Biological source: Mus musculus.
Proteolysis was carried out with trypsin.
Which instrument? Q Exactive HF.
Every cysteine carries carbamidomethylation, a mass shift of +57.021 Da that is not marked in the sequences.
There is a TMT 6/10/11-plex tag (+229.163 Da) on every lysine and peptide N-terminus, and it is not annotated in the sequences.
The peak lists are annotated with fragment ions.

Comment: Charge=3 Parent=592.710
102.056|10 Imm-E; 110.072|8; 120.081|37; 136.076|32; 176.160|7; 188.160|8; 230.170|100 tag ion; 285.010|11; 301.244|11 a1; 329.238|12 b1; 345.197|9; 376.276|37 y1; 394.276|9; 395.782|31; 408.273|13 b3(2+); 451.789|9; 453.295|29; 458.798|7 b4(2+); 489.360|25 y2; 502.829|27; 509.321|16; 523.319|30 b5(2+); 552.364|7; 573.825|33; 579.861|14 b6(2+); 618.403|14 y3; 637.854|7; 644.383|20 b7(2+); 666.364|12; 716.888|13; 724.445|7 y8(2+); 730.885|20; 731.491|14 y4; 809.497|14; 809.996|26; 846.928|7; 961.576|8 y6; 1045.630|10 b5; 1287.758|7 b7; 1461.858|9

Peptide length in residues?
Residue count: 9.

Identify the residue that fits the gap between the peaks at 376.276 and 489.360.
Taking the difference yields 113.084, in agreement with leucine or isoleucine (L/I), residue mass 113.084.

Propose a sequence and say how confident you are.
  VKETELELK - high, 99%

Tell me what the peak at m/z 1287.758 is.
m/z 1287.758 corresponds to b7, i.e. the first 7 residues (VKETELE), charge 1+.

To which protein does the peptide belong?
Septin-8 (Septin8, Q8CHH9), residues 352 to 360.

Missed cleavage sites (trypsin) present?
Cleavage was missed after K2, for a total of 1.

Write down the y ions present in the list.
y1, y2, y3, y4, y6 and y8.